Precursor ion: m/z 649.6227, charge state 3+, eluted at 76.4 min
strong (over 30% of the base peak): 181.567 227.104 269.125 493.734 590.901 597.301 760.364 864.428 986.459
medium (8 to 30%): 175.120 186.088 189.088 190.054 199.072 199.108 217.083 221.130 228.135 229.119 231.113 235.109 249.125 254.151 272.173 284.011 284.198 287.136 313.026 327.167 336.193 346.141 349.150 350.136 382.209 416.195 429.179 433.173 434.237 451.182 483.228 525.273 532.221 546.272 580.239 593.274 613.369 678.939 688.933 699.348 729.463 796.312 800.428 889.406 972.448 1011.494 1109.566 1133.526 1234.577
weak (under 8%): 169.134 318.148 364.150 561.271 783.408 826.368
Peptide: DTFSDFTFPEYYSTAR [0.99]
PTMs: none; Monoisotopic mass: 1945.8370 Da; Protein match: Exosome complex exonuclease DIS3 (DIS3, Q08162); Protein positions: 248-263; Species: Saccharomyces cerevisiae; Observed mass: 1945.846 Da; Residues whose order the peaks leave open: D1-T2, D5-F6, S13-A15
Matched peaks: 175.120 -> y1 | 434.237 -> y4 | 597.301 -> y5 | 760.364 -> y6 | 889.406 -> y7 | 986.459 -> y8 | 493.734 -> y8(2+) | 1133.526 -> y9 | 1234.577 -> y10 | 217.083 -> b2 | 364.150 -> b3 | 451.182 -> b4 | 199.072 -> b2-H2O | 346.141 -> b3-H2O | 433.173 -> b4-H2O | 796.312 -> b7-H2O | 189.088 -> a2 | 350.136 -> internal-FSD

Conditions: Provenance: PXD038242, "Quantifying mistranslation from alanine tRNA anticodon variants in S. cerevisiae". Species sampled: Saccharomyces cerevisiae. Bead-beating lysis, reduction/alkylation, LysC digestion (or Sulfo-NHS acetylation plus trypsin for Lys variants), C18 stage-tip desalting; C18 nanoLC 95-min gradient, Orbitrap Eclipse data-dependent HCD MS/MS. Sample conditions: material: cells; medium: medium lacking leucine and uracil. The proteins had been digested by trypsin. For these measurements the instrument was Orbitrap Eclipse and fragmentation was done by HCD.